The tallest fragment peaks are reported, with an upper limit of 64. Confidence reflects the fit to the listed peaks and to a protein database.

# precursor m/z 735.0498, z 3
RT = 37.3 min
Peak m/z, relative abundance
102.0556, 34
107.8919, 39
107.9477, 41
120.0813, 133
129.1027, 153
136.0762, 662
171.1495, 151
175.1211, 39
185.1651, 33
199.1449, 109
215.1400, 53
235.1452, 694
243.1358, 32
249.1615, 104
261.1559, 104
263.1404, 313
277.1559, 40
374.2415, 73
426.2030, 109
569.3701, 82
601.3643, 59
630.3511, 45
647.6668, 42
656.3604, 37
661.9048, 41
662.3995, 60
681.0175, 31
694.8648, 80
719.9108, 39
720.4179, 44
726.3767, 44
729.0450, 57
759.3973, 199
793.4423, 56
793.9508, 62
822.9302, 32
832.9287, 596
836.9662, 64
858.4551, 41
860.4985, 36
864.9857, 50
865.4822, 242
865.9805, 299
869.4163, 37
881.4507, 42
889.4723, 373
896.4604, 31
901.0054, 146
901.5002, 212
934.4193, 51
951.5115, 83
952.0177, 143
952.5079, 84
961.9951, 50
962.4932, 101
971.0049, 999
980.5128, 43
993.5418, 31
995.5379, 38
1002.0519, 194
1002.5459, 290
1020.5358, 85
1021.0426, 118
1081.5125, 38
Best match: YVYLFEEGRADMKNLLGGK
How sure: 99%
Calculated monoisotopic mass: 2202.1143 Da; Precursor error: +6.0 ppm; Cleavages seen: 11 of 18; Precursor neutral mass: 2202.128 Da
Ions assigned:
- y17++, 971.0049
- a2+, 235.1452
- Imm-Y, 136.0762
- y15++, 832.9287
- y16++, 889.4723
- b2+, 263.1404
- y14++, 759.3973
- y1-H2O+, 129.1027
- Imm-F, 120.0813
- y18++ isotope, 1021.0426
- b3+, 426.2030
- y3+, 261.1559
- int(YL-CO), 249.1615
- y17-NH3++, 962.4932
- y18++, 1020.5358
- y13++, 694.8648
- y4+, 374.2415
- y6+, 601.3643
- precursor-H2O+++, 729.0450
- y17-H2O++, 961.9951
- y12++, 630.3511
- y17+++, 647.6668
- int(YL), 277.1559
- y8+, 860.4985
- Imm-E, 102.0556

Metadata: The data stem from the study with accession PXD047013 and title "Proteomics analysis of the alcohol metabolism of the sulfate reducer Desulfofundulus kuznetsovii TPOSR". Organism: Desulfofundulus sp. TPOSR. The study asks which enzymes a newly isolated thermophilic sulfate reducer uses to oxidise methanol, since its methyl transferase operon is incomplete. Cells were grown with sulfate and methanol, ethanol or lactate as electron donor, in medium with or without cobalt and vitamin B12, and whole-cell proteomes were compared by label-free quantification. Experimental condition: strain: TPOSR (DSM 110707); genome: GCF_011393055.1; material: cells; treatment: lactate (20 mM) as electron donor; time: mid-exponential phase. Proteins were subjected to digestion with trypsin. The instrument in this experiment was Orbitrap Exploris 480; ions were fragmented by HCD.